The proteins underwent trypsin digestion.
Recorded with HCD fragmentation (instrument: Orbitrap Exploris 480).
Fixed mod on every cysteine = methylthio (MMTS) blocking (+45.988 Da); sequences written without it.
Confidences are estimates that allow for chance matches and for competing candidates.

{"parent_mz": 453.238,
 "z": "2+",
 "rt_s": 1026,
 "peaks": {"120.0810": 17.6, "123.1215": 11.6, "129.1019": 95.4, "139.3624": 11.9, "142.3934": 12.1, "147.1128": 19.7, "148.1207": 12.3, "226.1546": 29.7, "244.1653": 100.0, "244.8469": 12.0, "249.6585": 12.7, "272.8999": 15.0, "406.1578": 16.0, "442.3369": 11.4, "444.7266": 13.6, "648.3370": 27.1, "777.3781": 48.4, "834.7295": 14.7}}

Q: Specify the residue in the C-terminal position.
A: Lysine [K].

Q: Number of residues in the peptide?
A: The peptide has 7 residues.

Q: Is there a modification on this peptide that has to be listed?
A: No, none.

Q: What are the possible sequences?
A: KEEFQPK [very high]

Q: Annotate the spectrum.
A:
- F immonium, 120.0810
- y1-H2O, 129.1019
- y1, 147.1128
- y2-H2O, 226.1546
- y2, 244.1653
- int(EEF), 406.1578
- p-NH3 2+, 444.7266
- y5, 648.3370
- y6, 777.3781